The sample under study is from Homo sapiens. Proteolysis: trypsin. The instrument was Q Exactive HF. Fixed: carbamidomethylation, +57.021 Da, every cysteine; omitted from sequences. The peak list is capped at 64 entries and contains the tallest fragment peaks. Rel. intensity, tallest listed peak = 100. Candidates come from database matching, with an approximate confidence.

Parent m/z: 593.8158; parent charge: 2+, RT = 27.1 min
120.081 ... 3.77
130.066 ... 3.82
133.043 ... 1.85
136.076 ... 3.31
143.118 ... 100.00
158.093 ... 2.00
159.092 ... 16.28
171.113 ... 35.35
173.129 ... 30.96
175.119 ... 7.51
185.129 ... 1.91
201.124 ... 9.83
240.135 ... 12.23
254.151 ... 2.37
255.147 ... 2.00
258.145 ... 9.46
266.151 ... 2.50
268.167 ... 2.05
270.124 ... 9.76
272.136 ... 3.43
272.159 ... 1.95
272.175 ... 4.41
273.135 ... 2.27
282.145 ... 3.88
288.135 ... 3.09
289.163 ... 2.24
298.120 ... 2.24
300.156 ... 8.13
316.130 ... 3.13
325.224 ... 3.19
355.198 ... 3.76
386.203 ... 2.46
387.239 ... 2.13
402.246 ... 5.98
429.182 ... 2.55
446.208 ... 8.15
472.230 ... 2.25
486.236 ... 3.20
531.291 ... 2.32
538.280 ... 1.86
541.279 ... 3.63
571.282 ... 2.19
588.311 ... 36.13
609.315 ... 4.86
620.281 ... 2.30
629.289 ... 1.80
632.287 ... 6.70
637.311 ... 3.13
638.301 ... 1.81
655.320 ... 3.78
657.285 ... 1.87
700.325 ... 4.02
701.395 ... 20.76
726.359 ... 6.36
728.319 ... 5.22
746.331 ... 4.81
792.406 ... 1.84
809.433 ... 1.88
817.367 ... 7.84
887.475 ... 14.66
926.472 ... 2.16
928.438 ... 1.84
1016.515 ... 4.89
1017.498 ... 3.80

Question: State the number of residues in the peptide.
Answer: 10 amino acid residues.

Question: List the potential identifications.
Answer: GLEWVAEIRN, probability 99%

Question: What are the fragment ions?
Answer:
mz,ion
289.16,y2
402.25,y3
531.29,y4
701.40,y6
887.48,y7
1016.52,y8
171.11,b2
300.16,b3
486.24,b4
272.14,y2-NH3
282.15,b3-H2O
143.12,a2
272.16,a3
288.14,internal-EW-CO
298.12,internal-EW-H2O
316.13,internal-EW
159.09,immonium W

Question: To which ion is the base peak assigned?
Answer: The ion observed at m/z 143.118 is a2. It represents the first 2 residues (GL), charge 1+, minus CO.

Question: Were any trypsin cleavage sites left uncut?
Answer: The number of missed sites is 1: after R9.